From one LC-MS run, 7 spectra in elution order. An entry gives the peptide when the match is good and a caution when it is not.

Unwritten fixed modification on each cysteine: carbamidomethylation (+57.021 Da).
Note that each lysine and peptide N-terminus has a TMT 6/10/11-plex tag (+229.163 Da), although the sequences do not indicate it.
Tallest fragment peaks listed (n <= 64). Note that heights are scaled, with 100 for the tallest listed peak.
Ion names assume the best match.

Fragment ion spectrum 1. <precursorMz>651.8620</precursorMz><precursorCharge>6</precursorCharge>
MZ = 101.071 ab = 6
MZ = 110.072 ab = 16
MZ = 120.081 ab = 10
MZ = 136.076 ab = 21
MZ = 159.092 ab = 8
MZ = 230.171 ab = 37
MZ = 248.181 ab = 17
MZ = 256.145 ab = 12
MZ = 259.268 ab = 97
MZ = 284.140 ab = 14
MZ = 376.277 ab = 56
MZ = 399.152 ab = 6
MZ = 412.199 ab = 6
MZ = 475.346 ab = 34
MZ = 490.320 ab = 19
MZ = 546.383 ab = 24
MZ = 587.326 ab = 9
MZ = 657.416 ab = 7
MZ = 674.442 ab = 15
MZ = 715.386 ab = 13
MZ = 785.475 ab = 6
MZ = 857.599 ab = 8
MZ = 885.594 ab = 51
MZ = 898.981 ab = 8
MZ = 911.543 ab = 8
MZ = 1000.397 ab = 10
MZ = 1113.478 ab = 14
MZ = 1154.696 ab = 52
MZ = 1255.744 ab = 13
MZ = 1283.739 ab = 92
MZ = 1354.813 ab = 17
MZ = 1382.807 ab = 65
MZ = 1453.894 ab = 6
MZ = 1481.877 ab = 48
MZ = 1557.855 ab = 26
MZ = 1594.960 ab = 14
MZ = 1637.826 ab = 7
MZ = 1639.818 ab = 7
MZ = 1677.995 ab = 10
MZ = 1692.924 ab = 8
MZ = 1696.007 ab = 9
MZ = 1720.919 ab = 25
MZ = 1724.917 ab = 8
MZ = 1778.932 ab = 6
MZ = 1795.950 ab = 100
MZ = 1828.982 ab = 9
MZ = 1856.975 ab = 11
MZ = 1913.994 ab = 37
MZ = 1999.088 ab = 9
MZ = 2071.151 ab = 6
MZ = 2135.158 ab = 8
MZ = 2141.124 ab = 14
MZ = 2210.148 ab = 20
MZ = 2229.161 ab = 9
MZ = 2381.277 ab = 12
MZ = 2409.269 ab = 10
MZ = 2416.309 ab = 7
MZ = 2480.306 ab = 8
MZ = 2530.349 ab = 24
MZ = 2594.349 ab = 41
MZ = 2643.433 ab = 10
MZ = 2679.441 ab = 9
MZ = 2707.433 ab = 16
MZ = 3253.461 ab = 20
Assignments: 376.28 y1 +K | 475.35 y2 +V | 546.38 y3 +A | 674.44 y4 +Q | 2210.15 y16 | 885.59 b4 | 1154.70 b7 +PGD | 1283.74 b8 +E | 1382.81 b9 +V | 1481.88 b10 +V | 1594.96 b11 +I | 1696.01 b12 +T | 2135.16 b15 +YM[+15.9949]E | 2409.27 b17 +HH | 2480.31 b18 +A | 2594.35 b19 +N | 2707.43 b20 +I | 657.42 y4-NH3 | 785.48 y5-NH3 | 1678.00 b12-H2O | 2071.15 b15-CH4SO | 2416.31 b18-CH4SO | 2530.35 b19-CH4SO | 2643.43 b20-CH4SO | 857.60 a4 | 1255.74 a8 | 1354.81 a9 | 2381.28 a17 | 2679.44 a20 | 256.15 internal-PW-CO | 284.14 internal-PW | 399.15 internal-PGDE | 412.20 internal-PWQ | 101.07 Q immonium | 110.07 H immonium | 136.08 Y immonium | 159.09 W immonium | 230.17 tag ion
Suggested sequence: ANLKPGDEVVITYM[+15.9949]EHHANIIPWQQAVK as its M+1 isotope
Match confidence: good
PTMs: oxidation on M14 | Intensity explained: 62%

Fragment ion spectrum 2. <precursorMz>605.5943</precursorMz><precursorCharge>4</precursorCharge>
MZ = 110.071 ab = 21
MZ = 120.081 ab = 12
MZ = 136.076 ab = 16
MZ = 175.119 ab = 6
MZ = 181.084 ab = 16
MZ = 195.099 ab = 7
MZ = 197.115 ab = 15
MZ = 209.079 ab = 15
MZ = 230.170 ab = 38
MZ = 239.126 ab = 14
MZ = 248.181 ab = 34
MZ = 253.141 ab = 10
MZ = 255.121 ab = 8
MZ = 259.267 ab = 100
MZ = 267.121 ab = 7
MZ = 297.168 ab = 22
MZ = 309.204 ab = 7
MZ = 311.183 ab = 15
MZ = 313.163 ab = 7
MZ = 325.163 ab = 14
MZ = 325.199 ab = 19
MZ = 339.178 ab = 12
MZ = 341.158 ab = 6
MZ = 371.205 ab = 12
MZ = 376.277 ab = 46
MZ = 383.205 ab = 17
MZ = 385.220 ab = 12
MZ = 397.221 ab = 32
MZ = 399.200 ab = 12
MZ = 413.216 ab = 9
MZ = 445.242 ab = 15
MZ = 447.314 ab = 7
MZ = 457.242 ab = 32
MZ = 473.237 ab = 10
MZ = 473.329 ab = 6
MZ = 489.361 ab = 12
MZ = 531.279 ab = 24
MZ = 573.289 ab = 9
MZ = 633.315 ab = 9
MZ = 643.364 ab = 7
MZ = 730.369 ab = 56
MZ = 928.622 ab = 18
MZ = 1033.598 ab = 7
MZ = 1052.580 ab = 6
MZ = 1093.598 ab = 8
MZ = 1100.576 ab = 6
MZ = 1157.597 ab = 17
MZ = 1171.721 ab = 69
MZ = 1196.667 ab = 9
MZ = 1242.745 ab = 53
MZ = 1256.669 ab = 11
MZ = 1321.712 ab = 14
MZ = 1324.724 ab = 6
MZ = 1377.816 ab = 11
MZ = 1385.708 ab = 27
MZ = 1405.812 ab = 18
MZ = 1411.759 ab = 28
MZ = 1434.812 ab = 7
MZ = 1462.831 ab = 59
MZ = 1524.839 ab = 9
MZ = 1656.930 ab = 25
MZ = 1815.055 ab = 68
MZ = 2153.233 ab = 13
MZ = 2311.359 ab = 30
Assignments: 175.12 y1 +R | 633.32 y6 | 730.37 y7 +P | 928.62 b4 | 1171.72 b7 +AGD | 1242.75 b8 +A | 1405.81 b9 +Y | 1462.83 b10 +G | 1377.82 a9 | 136.08 Y immonium | 230.17 tag ion
Suggested sequence: KIIDAGDAYGLIPCGLGAR as its M+1 isotope
Match confidence: good
PTMs: only the fixed ones | Intensity explained: 28%

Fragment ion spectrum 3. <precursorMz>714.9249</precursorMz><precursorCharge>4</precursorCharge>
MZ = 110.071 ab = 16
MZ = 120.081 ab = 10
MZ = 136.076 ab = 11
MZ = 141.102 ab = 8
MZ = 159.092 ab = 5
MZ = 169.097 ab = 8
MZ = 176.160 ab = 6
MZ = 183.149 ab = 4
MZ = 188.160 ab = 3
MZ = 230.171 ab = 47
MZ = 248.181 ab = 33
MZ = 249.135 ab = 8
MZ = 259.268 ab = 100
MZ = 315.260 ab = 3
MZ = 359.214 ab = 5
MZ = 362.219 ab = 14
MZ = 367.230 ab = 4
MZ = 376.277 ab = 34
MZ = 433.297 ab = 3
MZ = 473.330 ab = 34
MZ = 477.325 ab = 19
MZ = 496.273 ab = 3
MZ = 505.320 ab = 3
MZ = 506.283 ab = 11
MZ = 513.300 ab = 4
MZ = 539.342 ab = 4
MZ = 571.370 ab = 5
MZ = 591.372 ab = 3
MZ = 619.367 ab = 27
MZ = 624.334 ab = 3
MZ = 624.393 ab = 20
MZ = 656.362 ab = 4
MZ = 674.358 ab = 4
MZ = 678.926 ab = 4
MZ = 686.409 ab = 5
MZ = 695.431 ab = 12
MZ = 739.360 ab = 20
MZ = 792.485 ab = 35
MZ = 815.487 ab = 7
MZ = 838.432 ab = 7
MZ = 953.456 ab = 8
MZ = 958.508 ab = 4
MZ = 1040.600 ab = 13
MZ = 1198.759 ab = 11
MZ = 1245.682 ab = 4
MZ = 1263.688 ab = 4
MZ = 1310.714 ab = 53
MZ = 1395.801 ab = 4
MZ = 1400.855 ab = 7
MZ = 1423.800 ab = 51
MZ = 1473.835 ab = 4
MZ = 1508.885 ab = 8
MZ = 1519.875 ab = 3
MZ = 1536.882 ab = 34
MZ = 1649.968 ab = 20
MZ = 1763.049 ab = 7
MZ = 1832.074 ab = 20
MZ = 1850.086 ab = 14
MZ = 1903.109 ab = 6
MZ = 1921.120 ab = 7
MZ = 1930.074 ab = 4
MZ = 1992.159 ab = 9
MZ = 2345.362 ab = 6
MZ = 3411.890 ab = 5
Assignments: 376.28 y1 +K | 477.33 y2 +T | 624.39 y3 +F | 695.43 y4 +A | 792.49 y5 +P | 367.23 b1 +H | 496.27 b2 +E | 624.33 b4 +GA | 739.36 b5 +D | 838.43 b6 +V | 953.46 b7 +D | 1310.71 b8 +K | 1423.80 b9 +L | 1536.88 b10 +I | 1649.97 b11 +L | 1763.05 b12 +L | 1850.09 b13 +S | 1921.12 b14 +A | 1992.16 b15 +A | 1832.07 b13-H2O | 1903.11 b14-H2O | 1395.80 a9 | 1508.89 a10 | 141.10 internal-AP-CO | 169.10 internal-AP | 110.07 H immonium | 120.08 F immonium | 230.17 tag ion
Suggested sequence: HEGADVDKLILLSAAAPAFTK as its M+2 isotope
Match confidence: firm
PTMs: only the fixed ones | Intensity explained: 56%

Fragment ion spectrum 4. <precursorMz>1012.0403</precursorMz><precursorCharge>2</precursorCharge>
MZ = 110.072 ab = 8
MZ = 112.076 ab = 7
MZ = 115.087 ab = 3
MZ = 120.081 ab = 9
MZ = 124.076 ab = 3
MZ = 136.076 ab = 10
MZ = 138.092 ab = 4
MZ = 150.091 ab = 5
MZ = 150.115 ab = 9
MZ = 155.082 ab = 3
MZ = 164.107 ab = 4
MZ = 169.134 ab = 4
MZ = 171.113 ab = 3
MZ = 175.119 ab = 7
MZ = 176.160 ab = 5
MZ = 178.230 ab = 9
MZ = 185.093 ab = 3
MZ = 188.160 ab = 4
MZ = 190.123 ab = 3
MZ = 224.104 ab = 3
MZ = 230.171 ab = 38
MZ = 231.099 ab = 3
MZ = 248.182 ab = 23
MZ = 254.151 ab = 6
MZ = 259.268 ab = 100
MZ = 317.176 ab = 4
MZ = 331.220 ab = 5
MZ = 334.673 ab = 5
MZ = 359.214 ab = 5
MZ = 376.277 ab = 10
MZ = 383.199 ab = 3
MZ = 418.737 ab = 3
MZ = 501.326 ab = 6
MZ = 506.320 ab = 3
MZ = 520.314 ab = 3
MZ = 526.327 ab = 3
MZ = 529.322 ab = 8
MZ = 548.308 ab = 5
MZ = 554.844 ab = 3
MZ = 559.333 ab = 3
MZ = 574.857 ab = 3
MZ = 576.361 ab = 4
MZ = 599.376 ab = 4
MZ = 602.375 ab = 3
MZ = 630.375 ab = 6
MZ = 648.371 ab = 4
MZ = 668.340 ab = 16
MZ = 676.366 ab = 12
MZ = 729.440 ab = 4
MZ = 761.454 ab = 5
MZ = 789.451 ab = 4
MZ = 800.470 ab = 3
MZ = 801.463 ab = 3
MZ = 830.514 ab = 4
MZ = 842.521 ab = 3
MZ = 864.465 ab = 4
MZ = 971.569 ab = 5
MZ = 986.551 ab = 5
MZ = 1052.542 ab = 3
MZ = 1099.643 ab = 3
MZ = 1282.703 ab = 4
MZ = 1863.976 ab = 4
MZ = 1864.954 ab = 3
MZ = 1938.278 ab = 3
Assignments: 175.12 y1 +R | 359.21 b1 +E | 529.32 b3 +GL | 630.38 b4 +T | 729.44 b5 +V | 842.52 b6 +L | 971.57 b7 +E | 331.22 a1 | 501.33 a3 | 602.38 a4 | 110.07 H immonium | 120.08 F immonium | 136.08 Y immonium | 230.17 tag ion
Suggested sequence: EGLTVLEYFISTHGAR as its M+1 isotope
Match confidence: tentative

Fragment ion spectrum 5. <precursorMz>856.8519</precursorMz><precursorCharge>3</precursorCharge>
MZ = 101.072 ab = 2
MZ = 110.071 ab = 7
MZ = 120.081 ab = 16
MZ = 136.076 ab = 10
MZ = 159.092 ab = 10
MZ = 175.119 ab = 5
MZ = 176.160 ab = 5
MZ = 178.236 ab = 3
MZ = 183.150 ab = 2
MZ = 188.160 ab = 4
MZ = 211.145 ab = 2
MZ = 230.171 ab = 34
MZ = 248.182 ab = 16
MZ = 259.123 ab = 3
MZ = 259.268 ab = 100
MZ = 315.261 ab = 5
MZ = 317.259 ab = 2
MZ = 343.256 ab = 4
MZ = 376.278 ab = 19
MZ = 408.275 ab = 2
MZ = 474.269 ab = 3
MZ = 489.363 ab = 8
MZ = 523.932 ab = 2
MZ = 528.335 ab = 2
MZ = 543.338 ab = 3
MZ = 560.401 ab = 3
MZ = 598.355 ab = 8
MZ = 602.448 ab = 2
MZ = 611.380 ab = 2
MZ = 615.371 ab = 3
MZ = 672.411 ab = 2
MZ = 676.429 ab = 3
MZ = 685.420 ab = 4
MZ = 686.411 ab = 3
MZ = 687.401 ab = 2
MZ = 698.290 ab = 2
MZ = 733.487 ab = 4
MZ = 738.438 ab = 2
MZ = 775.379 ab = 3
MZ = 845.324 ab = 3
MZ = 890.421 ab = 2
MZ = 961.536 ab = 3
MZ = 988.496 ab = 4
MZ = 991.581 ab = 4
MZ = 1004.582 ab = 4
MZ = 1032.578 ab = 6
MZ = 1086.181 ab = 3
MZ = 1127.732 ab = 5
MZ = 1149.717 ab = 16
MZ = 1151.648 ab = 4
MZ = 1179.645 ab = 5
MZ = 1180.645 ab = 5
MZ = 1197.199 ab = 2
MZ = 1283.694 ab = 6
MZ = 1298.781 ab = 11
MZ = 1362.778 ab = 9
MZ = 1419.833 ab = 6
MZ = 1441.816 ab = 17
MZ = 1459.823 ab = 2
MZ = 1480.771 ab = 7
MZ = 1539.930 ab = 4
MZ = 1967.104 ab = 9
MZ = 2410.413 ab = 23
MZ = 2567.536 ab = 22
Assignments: 376.28 y1 +K | 489.36 y2 +L | 602.45 y3 +I | 1127.73 y8 | 343.26 b1 +L | 543.34 b3 +AE | 1441.82 b9 | 1967.10 b14 | 315.26 a1 | 120.08 F immonium | 230.17 tag ion
Suggested sequence: LAESGIFKDPIVTDILK with a sodium ion in place of a proton (+21.982 Da); the site is not settled
Match confidence: tentative

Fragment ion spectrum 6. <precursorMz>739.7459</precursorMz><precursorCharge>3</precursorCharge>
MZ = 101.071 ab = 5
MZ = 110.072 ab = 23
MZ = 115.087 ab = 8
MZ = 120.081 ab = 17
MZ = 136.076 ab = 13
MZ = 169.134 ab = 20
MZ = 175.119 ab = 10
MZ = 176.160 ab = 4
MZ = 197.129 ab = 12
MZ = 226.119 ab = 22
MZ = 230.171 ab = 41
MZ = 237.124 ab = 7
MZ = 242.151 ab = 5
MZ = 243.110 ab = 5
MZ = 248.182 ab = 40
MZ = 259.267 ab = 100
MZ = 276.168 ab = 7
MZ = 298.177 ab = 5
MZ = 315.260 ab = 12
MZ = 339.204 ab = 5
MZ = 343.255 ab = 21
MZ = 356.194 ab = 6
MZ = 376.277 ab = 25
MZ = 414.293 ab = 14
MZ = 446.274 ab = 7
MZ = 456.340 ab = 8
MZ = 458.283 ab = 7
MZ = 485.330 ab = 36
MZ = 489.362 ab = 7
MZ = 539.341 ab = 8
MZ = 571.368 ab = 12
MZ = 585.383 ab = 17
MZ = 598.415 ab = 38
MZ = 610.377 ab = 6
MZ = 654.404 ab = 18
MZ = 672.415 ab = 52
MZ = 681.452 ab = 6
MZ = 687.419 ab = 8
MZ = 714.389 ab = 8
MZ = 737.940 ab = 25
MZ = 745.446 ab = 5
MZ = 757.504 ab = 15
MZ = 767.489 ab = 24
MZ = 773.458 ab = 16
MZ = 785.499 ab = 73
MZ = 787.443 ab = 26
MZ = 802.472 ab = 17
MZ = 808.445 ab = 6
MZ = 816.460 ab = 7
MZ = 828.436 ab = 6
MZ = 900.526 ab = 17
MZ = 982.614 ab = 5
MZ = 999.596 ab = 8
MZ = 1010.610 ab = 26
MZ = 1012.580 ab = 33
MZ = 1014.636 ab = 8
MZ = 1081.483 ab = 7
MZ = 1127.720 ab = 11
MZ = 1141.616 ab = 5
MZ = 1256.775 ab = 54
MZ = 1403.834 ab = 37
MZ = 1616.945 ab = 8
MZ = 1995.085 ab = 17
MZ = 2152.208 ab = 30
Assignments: 175.12 y1 +R | 276.17 y2 +T | 714.39 y6 | 828.44 y7 +N | 458.28 b2 +EV | 571.37 b3 +L | 672.42 b4 +T | 787.44 b5 +D | 900.53 b6 +L | 999.60 b7 +V | 654.40 b4-H2O | 101.07 Q immonium | 120.08 F immonium | 230.17 tag ion
Suggested sequence: EVLTDLVIFQNPLNNTR as its M+2 isotope
Match confidence: fair
Other contenders: EVLTDLVIFQ[+0.9840]NPLNNTR as its M+1 isotope (speculative)

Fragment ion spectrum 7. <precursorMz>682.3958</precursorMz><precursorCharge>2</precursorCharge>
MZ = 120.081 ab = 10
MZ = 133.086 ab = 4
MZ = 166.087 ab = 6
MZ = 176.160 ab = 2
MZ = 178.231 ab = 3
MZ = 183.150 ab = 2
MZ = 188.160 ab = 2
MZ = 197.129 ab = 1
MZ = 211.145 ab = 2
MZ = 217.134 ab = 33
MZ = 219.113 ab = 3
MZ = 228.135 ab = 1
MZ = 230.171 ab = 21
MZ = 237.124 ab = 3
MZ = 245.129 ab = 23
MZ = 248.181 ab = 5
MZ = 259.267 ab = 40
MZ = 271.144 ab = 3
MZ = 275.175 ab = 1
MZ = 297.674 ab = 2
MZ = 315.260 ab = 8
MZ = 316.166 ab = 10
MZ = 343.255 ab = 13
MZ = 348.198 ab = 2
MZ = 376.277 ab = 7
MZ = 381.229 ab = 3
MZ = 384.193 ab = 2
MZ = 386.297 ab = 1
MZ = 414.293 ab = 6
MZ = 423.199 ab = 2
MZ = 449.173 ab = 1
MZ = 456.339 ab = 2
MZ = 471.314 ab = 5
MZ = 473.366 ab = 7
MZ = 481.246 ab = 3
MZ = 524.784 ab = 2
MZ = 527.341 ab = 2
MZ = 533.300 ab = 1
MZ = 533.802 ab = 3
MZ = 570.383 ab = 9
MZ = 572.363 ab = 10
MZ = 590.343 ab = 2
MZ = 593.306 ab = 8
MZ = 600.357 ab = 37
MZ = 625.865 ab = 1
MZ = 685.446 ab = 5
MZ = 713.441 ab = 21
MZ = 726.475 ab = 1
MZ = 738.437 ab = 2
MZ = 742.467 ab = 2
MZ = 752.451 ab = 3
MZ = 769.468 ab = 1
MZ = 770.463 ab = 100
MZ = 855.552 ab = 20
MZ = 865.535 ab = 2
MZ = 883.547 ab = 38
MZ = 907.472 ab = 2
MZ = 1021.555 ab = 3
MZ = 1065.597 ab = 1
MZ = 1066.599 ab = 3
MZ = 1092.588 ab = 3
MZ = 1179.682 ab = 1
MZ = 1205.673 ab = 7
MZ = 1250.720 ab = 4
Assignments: 166.09 y1 +F | 237.12 y2 +A | 384.19 y3 +F | 481.25 y4 +P | 343.26 b1 +L | 414.29 b2 +A | 471.31 b3 +G | 600.36 b4 +E | 713.44 b5 +L | 770.46 b6 +G | 883.55 b7 +L | 219.11 y2-H2O | 752.45 b6-H2O | 865.54 b7-H2O | 315.26 a1 | 386.30 a2 | 572.36 a4 | 685.45 a5 | 742.47 a6 | 855.55 a7 | 183.15 internal-LP-CO | 211.15 internal-LP | 217.13 internal-PF-CO | 245.13 internal-PF | 316.17 internal-PFA | 120.08 F immonium | 230.17 tag ion
Suggested sequence: LAGELGLPFAF
Match confidence: firm
PTMs: only the fixed ones | Intensity explained: 72%

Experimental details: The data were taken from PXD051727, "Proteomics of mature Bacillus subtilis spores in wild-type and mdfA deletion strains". Material from Bacillus subtilis PY79 was analysed. Cleavage enzyme: trypsin. MS used: Orbitrap Fusion.